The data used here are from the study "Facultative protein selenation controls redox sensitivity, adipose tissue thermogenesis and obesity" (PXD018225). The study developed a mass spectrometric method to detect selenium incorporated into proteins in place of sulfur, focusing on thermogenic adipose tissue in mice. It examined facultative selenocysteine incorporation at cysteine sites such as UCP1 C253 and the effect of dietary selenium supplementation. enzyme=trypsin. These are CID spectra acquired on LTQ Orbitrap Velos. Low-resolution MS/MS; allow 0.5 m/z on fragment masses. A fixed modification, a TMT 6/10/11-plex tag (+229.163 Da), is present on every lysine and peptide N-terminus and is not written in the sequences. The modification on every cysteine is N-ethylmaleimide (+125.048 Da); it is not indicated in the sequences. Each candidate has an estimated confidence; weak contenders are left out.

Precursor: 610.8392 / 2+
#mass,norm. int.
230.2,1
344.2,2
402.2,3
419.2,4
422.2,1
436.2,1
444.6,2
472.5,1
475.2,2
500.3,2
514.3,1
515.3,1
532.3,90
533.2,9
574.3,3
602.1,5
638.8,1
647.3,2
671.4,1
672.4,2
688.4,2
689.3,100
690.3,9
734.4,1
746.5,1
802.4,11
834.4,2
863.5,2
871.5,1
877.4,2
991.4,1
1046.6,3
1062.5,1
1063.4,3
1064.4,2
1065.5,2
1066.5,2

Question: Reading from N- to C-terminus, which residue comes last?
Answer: R (arginine).

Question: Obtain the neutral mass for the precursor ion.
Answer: From (m/z − 1.00728) × 2 we get 1219.664 Da.

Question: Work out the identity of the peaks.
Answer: {"y3": 419.2, "y4": 532.3, "b2": 475.2, "b3": 574.3, "b4": 689.3, "b5": 802.4, "b7": 1046.6, "y3-NH3": 402.2, "y4 13C": 533.2, "b4 13C": 690.3}

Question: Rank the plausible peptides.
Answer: NMVDIPFR [0.99]

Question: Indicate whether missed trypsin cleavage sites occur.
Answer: None were missed.